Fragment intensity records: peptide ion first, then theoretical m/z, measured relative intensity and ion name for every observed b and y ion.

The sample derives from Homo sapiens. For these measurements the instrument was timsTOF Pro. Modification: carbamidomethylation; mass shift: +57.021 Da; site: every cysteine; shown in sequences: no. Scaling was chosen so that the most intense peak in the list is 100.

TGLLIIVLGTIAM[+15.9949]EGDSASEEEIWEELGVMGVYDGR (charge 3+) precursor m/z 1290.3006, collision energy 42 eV
666.3206 100 y6
710.4811 45 b7
797.3610 36 y7
896.4294 38 y8
953.4509 33 y9

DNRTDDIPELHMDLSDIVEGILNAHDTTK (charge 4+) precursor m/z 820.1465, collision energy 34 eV
653.8047 74 b11++
776.8384 95 b13++
786.3741 66 y7
830.3639 79 b7
876.8965 100 b15++
899.4581 48 y8
934.4100 72 b16++
990.9520 39 b17++
1012.5422 36 y9
1040.4862 57 b18++

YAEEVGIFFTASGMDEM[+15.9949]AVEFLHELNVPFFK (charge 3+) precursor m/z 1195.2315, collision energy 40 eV
493.1929 86 b4
538.3024 64 y4
592.2613 100 b5
649.2828 70 b6
762.3668 67 b7
909.4352 45 b8
1135.0370 73 y19++
1228.5885 18 b11
1264.5955 67 y22++
1411.6638 41 y24++

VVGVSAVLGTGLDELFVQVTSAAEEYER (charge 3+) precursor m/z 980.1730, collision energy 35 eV
467.2249 47 y3
596.2675 46 y4
612.3715 50 b7
641.7991 100 y11++
691.3333 44 y12++
725.3101 52 y5
725.4556 69 b8
782.4771 65 b9
796.3472 45 y6
867.3843 59 y7
954.4163 17 y8
999.9864 45 y17++
1107.5317 52 y20++
1154.5323 37 y10
1282.5909 14 y11
1297.6998 19 b14

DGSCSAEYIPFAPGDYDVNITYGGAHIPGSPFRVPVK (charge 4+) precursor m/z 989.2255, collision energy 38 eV
420.1183 68 b4
507.1504 100 b5
578.1875 61 b6
707.2301 31 b7
841.4623 43 y16++
870.2934 78 b8
983.3775 40 b9
1005.5496 78 y19++
1055.0839 48 y20++
1080.4303 35 b10
1083.6310 89 y10
1328.6796 57 y25++

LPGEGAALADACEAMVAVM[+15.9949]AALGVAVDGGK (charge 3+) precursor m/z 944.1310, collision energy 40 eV
376.1827 60 y4
525.2667 31 b6
546.2882 70 y6
645.3566 15 y7
702.3781 100 y8
709.3879 36 b8
780.4250 63 b9
815.4622 49 y9
957.5364 57 y11
966.4891 36 b11
1104.5718 51 y12
1274.6772 19 y14

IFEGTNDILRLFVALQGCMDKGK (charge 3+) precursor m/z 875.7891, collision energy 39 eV
554.2679 100 y10++
636.8510 95 b11++
811.9289 80 y14++
1003.5095 65 b9
1090.0555 68 b19++

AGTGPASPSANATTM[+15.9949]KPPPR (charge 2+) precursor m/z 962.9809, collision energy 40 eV
455.2249 100 b6
542.2569 66 b7
741.4076 53 y6
1184.5542 23 b14
1199.6201 73 y11
1470.7369 28 y14

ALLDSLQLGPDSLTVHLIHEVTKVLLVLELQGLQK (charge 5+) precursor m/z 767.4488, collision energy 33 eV
275.1714 17 y2
388.2554 23 y3
413.2395 27 b4
445.2769 100 y4
464.7767 41 y8++
500.2715 28 b5
514.3110 23 y9++
573.3355 77 y5
613.3555 53 b6
686.4196 54 y6
741.4141 26 b7
791.5005 44 y14++
815.4622 90 y7
854.4982 25 b8
905.5560 49 y16++
911.5197 23 b9
928.5462 19 y8
944.0330 31 b18++
974.0855 21 y17++
1027.6146 37 y9
1087.1696 24 y19++
1123.5994 15 b11
1140.6987 28 y10
1253.7827 8 y11
1490.3657 15 y27++
1581.9938 33 y14

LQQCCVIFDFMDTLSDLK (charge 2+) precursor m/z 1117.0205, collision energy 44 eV
370.2085 97 b3
462.2558 55 y4
530.2391 100 b4
676.3876 71 y6
789.3382 76 b6
902.4223 23 b7
1069.5234 38 y9
1184.5504 23 y10
1331.6188 48 y11

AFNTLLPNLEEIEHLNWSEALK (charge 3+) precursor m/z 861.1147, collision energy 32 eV
331.2340 100 y3
333.1557 80 b3
434.2034 46 b4
547.2875 66 b5
549.2905 57 y9++
660.3715 83 b6
871.4672 96 b8
961.4863 68 y16++
1018.0178 54 b17++
1018.0284 82 y17++
1074.5704 80 y18++
1226.6165 77 y10

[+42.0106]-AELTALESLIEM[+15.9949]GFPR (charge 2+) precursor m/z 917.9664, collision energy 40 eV
243.0975 64 b2
272.1717 100 y2
419.2401 60 y3
457.2293 69 b4
476.2616 93 y4
528.2664 63 b5
623.2970 56 y5
641.3505 64 b6
752.3396 49 y6
770.3931 29 b7
857.4251 16 b8
865.4236 68 y7
970.5092 33 b9
1065.5398 59 y9
1083.5933 20 b10
1194.5823 21 y10
1307.6664 32 y11
1378.7035 16 y12

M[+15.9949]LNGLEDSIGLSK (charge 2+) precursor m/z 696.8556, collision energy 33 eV
234.1448 50 y2
261.1267 65 b2
375.1697 36 b3
404.2504 59 y4
432.1911 46 b4
545.2752 31 b5
604.3665 46 y6
674.3178 41 b6
719.3934 36 y7
789.3447 33 b7
848.4360 59 y8
876.3768 31 b8
961.5201 21 y9
1018.5415 100 y10
1046.4823 40 b10
1132.5845 41 y11